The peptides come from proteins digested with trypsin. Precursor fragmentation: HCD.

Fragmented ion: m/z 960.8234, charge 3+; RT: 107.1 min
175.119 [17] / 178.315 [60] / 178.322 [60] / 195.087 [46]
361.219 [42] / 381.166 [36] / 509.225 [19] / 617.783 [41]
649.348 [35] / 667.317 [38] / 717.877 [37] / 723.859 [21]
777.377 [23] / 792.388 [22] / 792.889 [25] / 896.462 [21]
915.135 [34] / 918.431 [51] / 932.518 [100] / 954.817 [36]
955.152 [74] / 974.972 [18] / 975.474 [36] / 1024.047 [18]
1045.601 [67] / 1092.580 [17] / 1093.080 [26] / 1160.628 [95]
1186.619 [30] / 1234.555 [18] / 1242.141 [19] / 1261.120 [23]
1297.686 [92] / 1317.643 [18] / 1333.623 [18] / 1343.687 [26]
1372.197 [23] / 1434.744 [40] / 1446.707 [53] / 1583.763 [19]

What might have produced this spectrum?
HGWQSTHTAVEVLHHDLPFLVDSVR 0.99

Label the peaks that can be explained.
y8 = 932.518, y10 = 1160.628, y11 = 1297.686, precursor-17(3+) = 955.152, y9 = 1045.601, b13 = 1446.707, b16(2+) = 918.431, b2 = 195.087, y3 = 361.219, b11(2+) = 617.783, y12 = 1434.744, b12(2+) = 667.317, y12(2+) = 717.877, b3 = 381.166, b17(2+) M+1 = 975.474, precursor-18(3+) = 954.817, y11(2+) = 649.348, y24(3+) = 915.135, y21(2+) = 1186.619, y19(2+) M+1 = 1093.080, y23(2+) = 1343.687, b14(2+) M+1 = 792.889, y24(2+) = 1372.197, b14(2+) = 792.388, b13(2+) = 723.859, y22-17(2+) = 1242.141, b4 = 509.225, b14 = 1583.763, b17(2+) = 974.972, b12 = 1333.623, y18(2+) = 1024.047, b11 = 1234.555, y19(2+) = 1092.580, y1 = 175.119